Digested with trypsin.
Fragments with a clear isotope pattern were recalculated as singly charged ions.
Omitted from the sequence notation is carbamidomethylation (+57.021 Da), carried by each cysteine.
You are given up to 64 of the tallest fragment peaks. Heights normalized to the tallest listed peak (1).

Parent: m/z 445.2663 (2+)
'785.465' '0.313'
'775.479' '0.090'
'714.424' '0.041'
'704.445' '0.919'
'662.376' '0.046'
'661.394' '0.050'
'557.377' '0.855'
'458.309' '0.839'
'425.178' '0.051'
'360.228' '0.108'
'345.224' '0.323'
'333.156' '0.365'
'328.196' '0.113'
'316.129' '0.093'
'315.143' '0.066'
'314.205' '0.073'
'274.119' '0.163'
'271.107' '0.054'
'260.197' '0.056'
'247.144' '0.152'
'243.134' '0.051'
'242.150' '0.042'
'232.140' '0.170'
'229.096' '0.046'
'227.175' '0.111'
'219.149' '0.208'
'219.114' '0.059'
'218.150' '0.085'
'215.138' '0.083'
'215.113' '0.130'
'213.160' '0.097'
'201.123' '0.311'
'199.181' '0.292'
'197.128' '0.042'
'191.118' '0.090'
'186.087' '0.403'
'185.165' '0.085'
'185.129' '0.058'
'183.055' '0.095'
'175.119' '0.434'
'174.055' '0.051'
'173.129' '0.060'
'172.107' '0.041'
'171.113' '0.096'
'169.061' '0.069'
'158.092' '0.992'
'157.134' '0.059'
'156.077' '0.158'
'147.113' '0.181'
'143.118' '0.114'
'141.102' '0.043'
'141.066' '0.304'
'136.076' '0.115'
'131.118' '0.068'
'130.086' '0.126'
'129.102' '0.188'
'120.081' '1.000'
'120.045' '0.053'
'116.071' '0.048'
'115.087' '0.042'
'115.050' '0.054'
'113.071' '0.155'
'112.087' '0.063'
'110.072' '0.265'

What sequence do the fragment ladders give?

Charge 2+ and m/z 445.2663 put the neutral mass of the precursor at 888.518 Da.

y series, C-terminal residue first, counted from water plus a proton (19.018):
y1 175.119: +156.101 = R
y2 232.140: +57.021 = G
y3 345.224: +113.084 = L/I
y4 458.309: +113.085 = L/I
y5 557.377: +99.068 = V
y6 704.445: +147.068 = F
y7 775.479: +71.034 = A
From: last y ion; to: whole peptide (MH+); difference: 114.05 = N

b series (read from the N-terminus; start 1.007, a proton):
b2 186.087: +185.080 = tentatively A + N, or G + Q, order unknown
b3 333.156: +147.069 = F

The peptide that matches is NAFVLLGR, with a calculated mass of 888.518 Da. Telling L from I takes more than these masses.

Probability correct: 99%
Interpreted peaks:
* 175.12 = y1
* 232.14 = y2
* 345.22 = y3
* 458.31 = y4
* 557.38 = y5
* 704.45 = y6
* 775.48 = y7
* 186.09 = b2
* 333.16 = b3
* 215.11 = y2-17
* 328.20 = y3-17
* 169.06 = b2-17
* 315.14 = b3-18
* 316.13 = b3-17
* 158.09 = a2
* 143.12 = LG-28 internal
* 171.11 = LG internal
* 185.17 = VL-28 internal
* 191.12 = AF-28 internal
* 199.18 = LL-28 internal
* 213.16 = VL internal
* 219.11 = AF internal
* 219.15 = FV-28 internal
* 227.18 = LL internal
* 247.14 = FV internal
* 360.23 = FVL internal
* 112.09 = Imm-R-17
* 120.08 = Imm-F